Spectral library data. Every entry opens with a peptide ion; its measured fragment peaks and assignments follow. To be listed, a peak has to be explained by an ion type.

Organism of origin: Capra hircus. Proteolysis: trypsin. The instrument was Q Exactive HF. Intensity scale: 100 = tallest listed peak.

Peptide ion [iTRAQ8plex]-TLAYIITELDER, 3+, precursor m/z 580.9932
136.076 100 (immonium Y)
175.119 29 (y1)
304.161 81 (y2)
406.257 15 (b1)
501.333 20 (b2-H2O)
519.344 33 (b2)
532.273 17 (y4)
590.375 83 (b3)
661.307 15 (y5)
725.448 13 (a4)
753.442 41 (b4)
762.364 48 (y6)
875.451 30 (y7)
Est. probability: 99%

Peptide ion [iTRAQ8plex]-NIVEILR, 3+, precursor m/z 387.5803
102.055 3 (immonium E)
112.087 2 (immonium R-NH3)
158.093 9 (y1-NH3)
175.119 34 (y1)
199.181 3 (int. IL-CO)
201.124 4 (int. VE-CO)
215.139 14 (int. EI-CO)
225.124 1 (int. EI-H2O)
227.176 3 (int. IL)
229.118 7 (int. VE)
243.134 6 (int. EI)
271.177 14 (y2-NH3)
288.203 8 (y2)
342.203 2 (int. IVE)
384.260 2 (y3-NH3)
391.257 8 (a1)
401.287 15 (y3)
419.252 100 (b1)
504.342 11 (a2)
512.319 8 (y4-H2O)
513.308 3 (y4-NH3)
530.330 40 (y4)
532.336 16 (b2)
629.399 15 (y5)
742.490 1 (y6)
Est. probability: 99%

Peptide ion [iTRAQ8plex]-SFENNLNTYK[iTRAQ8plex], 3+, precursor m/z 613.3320
102.055 25 (immonium E)
136.076 45 (immonium Y)
216.098 12 (int. NT)
228.135 7 (int. NL)
229.093 9 (int. NN)
305.208 28 (tag ion)
392.241 65 (b1)
451.314 100 (y1)
511.316 16 (a2)
521.299 20 (b2-H2O)
539.308 44 (b2)
640.359 13 (a3)
668.352 73 (b3)
715.422 18 (y3)
764.386 8 (b4-H2O)
782.395 71 (b4)
811.459 8 (y4-H2O)
812.439 11 (y4-NH3)
829.467 19 (y4)
868.442 18 (a5)
879.414 15 (b5-NH3)
896.437 82 (b5)
Est. probability: 99%